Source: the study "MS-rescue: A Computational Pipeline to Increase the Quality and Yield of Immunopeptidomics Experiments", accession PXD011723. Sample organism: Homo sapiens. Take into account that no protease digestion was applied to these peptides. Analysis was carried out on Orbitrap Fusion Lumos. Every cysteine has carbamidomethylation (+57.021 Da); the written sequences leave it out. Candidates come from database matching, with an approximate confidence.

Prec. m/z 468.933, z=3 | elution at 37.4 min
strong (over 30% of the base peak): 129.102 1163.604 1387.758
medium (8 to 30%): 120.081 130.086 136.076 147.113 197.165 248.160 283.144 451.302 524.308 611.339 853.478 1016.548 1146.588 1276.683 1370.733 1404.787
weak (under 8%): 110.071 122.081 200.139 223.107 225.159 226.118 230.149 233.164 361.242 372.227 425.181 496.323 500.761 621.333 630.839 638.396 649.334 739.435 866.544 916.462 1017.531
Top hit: KIFYNKSYLTK
Confidence in the match: near certain, 99%
Mods: none
Molecular formula: C68H105N15O17
Intensity explained: 72%
Bond coverage: 10 of 10
Stretches of unproven order: none
Peaks accounted for: 129.102 y1-H2O; 1163.604 y9; 1404.787 precursor; 1016.548 y8; 611.339 y5; 1276.683 y10; 248.160 y2; 147.113 y1; 853.478 y7; 524.308 y4; 136.076 Y immonium; 120.081 F immonium; 130.086 y1-NH3; 1146.588 y9-NH3; 361.242 y3; 739.435 y6; 230.149 y2-H2O; 425.181 internal FYN; 225.159 b2-NH3; 621.333 b10-NH3^2; 372.227 b3-NH3; 649.334 b5-NH3